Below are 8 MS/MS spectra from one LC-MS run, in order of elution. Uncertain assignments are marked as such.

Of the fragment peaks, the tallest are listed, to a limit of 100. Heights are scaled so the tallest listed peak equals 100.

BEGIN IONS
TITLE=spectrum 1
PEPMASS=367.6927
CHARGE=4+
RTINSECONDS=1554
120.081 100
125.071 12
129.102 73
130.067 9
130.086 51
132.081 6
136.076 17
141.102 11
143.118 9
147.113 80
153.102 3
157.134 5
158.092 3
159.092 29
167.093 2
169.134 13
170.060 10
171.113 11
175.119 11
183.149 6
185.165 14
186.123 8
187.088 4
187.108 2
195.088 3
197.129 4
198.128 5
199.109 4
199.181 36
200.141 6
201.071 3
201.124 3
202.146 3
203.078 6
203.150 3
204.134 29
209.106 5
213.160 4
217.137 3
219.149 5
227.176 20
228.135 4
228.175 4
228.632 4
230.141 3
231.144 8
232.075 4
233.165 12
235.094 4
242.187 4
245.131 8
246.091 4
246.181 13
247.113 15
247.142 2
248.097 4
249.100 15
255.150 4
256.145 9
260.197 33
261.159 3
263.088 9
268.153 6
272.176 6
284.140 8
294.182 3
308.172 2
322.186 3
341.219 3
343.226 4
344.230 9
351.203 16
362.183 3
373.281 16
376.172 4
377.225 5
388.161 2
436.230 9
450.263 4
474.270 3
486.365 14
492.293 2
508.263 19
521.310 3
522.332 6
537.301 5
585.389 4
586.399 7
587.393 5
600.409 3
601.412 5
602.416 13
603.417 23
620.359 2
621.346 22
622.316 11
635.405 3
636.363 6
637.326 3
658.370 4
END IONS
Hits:
1. TPWLDGHHAVFGK at M+3 (prob. 99%)
Modifications: none
Theoretical neutral mass: 1463.7310 Da
Fragment annotation:
mz,ion
120.081,immonium F
147.113,y1
129.102,y1-H2O
130.086,y1-NH3
159.092,immonium W
204.134,y2
351.203,y3
171.113,a2
186.123,y2-H2O
199.109,b2
658.370,y6
261.159,y5++
521.310,y5
308.172,int HAV
187.108,y2-NH3

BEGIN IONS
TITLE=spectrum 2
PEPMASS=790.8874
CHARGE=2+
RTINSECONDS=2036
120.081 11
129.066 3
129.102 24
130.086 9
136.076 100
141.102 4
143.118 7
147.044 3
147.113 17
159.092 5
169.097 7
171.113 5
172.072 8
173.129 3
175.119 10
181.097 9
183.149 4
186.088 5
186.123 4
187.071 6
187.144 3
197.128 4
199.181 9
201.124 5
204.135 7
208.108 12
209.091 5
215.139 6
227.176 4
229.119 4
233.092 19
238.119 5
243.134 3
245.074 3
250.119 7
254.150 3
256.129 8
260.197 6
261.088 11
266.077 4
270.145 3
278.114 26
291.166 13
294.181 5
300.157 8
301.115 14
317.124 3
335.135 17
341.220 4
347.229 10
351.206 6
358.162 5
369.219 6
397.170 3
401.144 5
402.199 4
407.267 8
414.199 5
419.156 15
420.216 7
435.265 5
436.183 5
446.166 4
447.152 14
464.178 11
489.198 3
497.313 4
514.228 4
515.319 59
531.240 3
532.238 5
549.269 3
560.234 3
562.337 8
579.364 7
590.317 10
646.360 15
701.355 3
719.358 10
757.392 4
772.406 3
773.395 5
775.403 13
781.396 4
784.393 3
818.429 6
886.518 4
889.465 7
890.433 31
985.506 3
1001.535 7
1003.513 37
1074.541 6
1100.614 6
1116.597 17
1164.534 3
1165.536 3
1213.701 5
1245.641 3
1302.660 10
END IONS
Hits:
1. YNGEILDEMPASLK at M+1 (prob. 99%)
Modifications: none
Theoretical neutral mass: 1578.7600 Da
Fragment annotation:
mz,ion
136.076,immonium Y
515.319,y5
1003.513,y9
890.433,y8
278.114,b2
129.102,y1-H2O
147.113,y1
335.135,b3
1116.597,y10
646.360,y6
301.115,int NGE
447.152,b4-NH3
775.403,y7
464.178,b4
261.088,b2-NH3
1302.660,y12
347.229,y3
199.181,int IL-CO
130.086,y1-NH3
172.072,int NG
300.157,int GEI
256.129,int PAS
250.119,a2
169.097,int PA
187.071,int GE
215.139,int EI-CO
260.197,y2
238.119,int PAS-H2O
201.124,int SL
436.183,a4
358.162,int LDE
414.199,int NGEI
229.119,int LD
227.176,int IL
141.102,int PA-CO
757.392,y7-H2O
446.166,b4-H2O
497.313,y5-H2O
173.129,int SL-CO
560.234,b5-NH3
243.134,int EI
317.124,b3-H2O
985.506,y9-H2O
1245.641,y11
489.198,int LDEM

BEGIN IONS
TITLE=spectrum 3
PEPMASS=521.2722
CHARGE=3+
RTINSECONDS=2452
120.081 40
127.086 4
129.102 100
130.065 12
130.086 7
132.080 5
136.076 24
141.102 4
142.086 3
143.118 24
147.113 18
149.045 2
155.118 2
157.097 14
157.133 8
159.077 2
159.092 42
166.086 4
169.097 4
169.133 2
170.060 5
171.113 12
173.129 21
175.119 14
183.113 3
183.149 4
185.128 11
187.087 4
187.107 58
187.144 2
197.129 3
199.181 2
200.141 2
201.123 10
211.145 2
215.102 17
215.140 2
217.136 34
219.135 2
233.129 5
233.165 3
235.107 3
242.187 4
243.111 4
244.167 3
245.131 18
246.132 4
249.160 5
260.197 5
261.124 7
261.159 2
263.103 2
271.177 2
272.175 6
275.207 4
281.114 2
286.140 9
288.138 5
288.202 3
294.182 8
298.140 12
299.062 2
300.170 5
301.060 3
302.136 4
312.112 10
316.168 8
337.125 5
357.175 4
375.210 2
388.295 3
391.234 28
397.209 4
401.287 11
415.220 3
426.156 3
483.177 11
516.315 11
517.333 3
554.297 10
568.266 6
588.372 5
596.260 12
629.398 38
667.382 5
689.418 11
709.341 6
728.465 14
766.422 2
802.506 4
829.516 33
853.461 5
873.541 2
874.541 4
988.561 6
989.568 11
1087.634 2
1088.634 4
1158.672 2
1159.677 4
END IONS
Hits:
1. C[Propionamide]HNGILWLYPFK (prob. 75%)
2. something else (prob. 25%)
Fragment annotation:
mz,ion
129.102,y1-H2O
159.092,immonium W
120.081,immonium F
391.234,y3
136.076,immonium Y
147.113,y1
596.260,b5
483.177,b4
554.297,y4
312.112,b2
294.182,y2
130.086,y1-NH3
709.341,b6
568.266,a5
667.382,y5
853.461,y6
426.156,b3

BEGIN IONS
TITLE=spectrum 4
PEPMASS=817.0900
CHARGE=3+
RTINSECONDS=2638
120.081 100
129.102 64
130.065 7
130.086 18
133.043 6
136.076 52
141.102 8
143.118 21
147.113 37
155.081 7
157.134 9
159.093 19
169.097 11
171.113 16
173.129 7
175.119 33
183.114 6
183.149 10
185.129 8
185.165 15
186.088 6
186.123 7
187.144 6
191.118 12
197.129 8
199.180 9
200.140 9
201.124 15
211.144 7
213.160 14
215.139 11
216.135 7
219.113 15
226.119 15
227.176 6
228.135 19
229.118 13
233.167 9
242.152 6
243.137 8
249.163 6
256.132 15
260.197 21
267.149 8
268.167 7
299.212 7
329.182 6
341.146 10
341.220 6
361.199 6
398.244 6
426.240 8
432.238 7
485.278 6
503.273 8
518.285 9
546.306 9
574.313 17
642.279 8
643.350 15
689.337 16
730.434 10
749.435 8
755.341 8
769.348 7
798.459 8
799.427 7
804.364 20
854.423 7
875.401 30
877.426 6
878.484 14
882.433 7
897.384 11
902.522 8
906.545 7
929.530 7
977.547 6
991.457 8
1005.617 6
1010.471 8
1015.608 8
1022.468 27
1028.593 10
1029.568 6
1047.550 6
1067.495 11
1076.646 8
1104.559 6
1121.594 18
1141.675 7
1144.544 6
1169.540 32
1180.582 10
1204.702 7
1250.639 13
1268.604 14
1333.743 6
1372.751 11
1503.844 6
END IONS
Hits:
1. AVNSLVANGC[Carbamidomethyl]VIEGSVENSILFR at M+1 (prob. 85%)
2. something else (prob. 15%)
Modifications: carbamidomethylation on C10
Theoretical neutral mass: 2447.2479 Da
Fragment annotation:
mz,ion
120.081,immonium F
175.119,y1
143.118,a2
1121.594,y10
171.113,b2
878.484,y7
1250.639,y11
749.435,y6
267.149,b3-H2O
133.043,immonium C(cam)
1104.559,y10-NH3
977.547,y8
398.244,int LVAN
485.278,b5
1047.550,y9-NH3

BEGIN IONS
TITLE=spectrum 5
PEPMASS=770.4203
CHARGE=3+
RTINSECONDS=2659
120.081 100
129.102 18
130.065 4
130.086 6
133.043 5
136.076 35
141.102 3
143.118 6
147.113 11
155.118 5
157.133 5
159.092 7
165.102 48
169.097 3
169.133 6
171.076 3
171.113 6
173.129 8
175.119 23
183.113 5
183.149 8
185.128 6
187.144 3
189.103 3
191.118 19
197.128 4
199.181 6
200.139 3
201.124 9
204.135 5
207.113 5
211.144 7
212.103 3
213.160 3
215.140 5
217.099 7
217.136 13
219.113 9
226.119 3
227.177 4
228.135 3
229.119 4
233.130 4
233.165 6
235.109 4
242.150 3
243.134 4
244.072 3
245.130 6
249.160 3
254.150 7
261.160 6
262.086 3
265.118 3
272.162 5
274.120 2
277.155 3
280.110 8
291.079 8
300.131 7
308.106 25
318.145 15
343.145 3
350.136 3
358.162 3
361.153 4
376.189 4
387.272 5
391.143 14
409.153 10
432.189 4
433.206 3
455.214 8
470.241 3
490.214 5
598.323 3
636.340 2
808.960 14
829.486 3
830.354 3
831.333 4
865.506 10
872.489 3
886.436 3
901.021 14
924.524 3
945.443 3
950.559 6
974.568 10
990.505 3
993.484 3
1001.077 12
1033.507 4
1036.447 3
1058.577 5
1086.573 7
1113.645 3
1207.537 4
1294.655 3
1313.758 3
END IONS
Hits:
1. FC[Carbamidomethyl]TVALGTGASLRPLFTELVR at M+1 (prob. 90%)
Modifications: carbamidomethylation on C2
Theoretical neutral mass: 2307.2409 Da
Fragment annotation:
mz,ion
120.081,immonium F
308.106,b2
175.119,y1
808.960,y15++
391.143,b3-H2O
901.021,y17++
1001.077,y19++
409.153,b3
974.568,y8
865.506,y16++
280.110,a2
254.150,int TVA-H2O
950.559,y18++
133.043,immonium C(cam)
272.162,int TVA
490.214,b4-H2O
1058.577,b20-H2O++
387.272,y3
432.189,int C[Carbamidomethyl]TVA
361.153,int C[Carbamidomethyl]TV
343.145,int C[Carbamidomethyl]TV-H2O
1113.645,y9-NH3
242.150,int ALG
1313.758,y11-NH3

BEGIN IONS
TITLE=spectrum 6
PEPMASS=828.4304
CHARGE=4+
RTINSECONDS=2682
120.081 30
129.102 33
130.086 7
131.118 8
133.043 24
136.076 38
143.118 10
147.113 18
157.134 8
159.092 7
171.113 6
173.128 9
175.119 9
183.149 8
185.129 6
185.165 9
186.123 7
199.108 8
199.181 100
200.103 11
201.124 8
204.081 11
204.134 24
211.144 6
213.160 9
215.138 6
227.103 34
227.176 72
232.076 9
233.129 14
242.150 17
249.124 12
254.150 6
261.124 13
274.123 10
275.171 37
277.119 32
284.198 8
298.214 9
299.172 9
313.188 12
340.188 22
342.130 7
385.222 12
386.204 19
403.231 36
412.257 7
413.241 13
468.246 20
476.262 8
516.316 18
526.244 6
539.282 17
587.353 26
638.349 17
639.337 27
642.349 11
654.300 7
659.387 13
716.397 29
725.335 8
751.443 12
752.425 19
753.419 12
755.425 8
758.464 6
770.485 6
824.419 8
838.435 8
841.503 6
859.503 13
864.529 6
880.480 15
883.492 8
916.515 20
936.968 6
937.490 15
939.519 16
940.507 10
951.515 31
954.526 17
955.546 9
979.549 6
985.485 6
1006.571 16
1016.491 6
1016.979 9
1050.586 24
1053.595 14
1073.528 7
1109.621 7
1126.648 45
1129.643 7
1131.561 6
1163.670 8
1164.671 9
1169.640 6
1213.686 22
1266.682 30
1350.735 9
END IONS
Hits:
1. ILADPEIQAVLIC[Carbamidomethyl]ASTDM[Oxidation]HSPLSIEAIQAGK at M+3 (prob. 99%)
Modifications: carbamidomethylation on C13 and oxidation on M18
Theoretical neutral mass: 3306.6840 Da
Fragment annotation:
mz,ion
199.181,a2
227.176,b2
1126.648,y11
275.171,y3
403.231,y4
227.103,int PE
129.102,y1-H2O
951.515,b9
716.397,y7
639.337,b6
587.353,y6
1050.586,b10
204.134,y2
133.043,immonium C(cam)
1213.686,y12
340.188,int PEI
468.246,int PEIQ
916.515,y9
386.204,y4-NH3
752.425,b7
147.113,y1
516.316,y5
539.282,int PEIQA
638.349,int PEIQAV
242.150,int IQ
880.480,b8
413.241,b4
385.222,y4-H2O
313.188,int IQA
200.103,int QA
204.081,int C[Carbamidomethyl]A-CO
274.123,int IC[Carbamidomethyl]
143.118,int AV-CO
232.076,int C[Carbamidomethyl]A
213.160,int VL
173.128,int LS-CO
1164.671,b11 iso1
298.214,b3
299.172,int QAV
185.165,int VL-CO
1350.735,y13
1163.670,b11
201.124,int LS
284.198,int AVL
199.108,int PE-CO
183.149,int PL-CO
157.134,int LA-CO
130.086,y1-NH3
342.130,int DPE
1109.621,y11-NH3
412.257,int IQAV
186.123,y2-H2O
171.113,int AV
1016.491,y19++
185.129,int LA
211.144,int PL
1131.561,b21-NH3++

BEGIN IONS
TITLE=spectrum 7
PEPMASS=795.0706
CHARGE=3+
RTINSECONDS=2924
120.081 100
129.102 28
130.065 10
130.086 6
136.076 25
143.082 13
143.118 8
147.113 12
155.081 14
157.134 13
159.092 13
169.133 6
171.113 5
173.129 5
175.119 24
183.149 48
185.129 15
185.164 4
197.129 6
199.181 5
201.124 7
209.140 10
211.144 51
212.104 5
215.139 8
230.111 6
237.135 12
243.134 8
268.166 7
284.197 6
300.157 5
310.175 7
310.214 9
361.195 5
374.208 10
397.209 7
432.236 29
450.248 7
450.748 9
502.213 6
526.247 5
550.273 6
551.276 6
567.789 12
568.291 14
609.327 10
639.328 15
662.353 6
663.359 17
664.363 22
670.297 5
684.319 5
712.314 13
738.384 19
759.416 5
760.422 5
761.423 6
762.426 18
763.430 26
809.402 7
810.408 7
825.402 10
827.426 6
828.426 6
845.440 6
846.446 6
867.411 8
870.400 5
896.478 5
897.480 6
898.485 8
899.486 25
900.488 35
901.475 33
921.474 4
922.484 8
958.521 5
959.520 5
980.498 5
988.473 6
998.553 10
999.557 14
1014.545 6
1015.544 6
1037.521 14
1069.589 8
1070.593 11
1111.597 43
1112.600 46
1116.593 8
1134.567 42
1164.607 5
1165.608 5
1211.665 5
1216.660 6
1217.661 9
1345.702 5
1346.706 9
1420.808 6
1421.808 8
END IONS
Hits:
1. ISDGEIWSVFIPGLEEGEIYK at M+2 (prob. 99%)
Modifications: none
Theoretical neutral mass: 2380.1838 Da
Fragment annotation:
mz,ion
120.081,immonium F
129.102,y1-H2O
136.076,immonium Y
738.384,y13-H2O++
568.291,y10++ iso1
1037.521,y9
159.092,immonium W
567.789,y10++
147.113,y1
609.327,y5
867.411,y7
397.209,int PGLE
201.124,b2
310.175,y2
268.166,int IPG
502.213,b5
130.086,y1-NH3
300.157,int GEI
980.498,y8
173.129,a2
870.400,b8-H2O

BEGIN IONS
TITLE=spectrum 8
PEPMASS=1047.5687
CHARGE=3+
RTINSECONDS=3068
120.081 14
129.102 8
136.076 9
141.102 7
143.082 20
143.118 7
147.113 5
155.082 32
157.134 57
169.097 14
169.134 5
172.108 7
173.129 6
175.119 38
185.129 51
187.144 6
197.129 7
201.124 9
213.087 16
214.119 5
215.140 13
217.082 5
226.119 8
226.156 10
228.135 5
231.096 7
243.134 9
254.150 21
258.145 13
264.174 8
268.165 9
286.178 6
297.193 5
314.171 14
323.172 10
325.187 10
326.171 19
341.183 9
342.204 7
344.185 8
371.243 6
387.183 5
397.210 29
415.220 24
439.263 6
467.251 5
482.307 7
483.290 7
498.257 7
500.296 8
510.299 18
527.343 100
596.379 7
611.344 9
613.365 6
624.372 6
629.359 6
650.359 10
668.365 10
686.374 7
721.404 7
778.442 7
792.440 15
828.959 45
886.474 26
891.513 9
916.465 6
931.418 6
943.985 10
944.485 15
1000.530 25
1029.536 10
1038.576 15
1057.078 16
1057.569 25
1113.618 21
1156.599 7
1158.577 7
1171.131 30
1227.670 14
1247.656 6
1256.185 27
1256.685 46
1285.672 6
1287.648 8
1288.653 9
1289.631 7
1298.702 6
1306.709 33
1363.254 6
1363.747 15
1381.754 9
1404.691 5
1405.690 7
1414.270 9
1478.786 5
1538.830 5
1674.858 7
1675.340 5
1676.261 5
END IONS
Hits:
1. ALETLTGIDLIIDDTPEAVILSGFDPVRR at M+1 (prob. 99%)
Modifications: none
Theoretical neutral mass: 3138.6812 Da
Fragment annotation:
mz,ion
527.343,y4
157.134,a2
185.129,b2
1256.685,y23++ iso1
828.959,y15++
175.119,y1
1306.709,y24++
1171.131,y21++
397.210,b4-H2O
1256.185,y23++
886.474,y16++
1000.530,y18++
415.220,b4
1113.618,y20++
326.171,int LET-H2O
510.299,b5-H2O
1057.078,y19++
213.087,int DP
1363.747,y25++ iso1
944.485,y17++ iso1
314.171,b3
1227.670,y22++
120.081,immonium F
258.145,int LSG
215.140,int TL
943.985,y17++
668.365,b7-H2O
1029.536,y9-NH3
243.134,int LE
611.344,b6-H2O
201.124,int LS
344.185,int LET
264.174,y4++
721.404,y13-NH3++
686.374,b7
342.204,int IDL
778.442,y14++
197.129,int PV
629.359,b6
173.129,int LS-CO
187.144,int TL-CO
1363.254,y25++
916.465,y8-NH3
1247.656,y23-NH3++
286.178,a3
467.251,y8++
169.134,int PV-CO
1538.830,y14-NH3
217.082,int DT

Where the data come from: enzyme=trypsin. Which instrument and fragmentation? Q Exactive HF and HCD.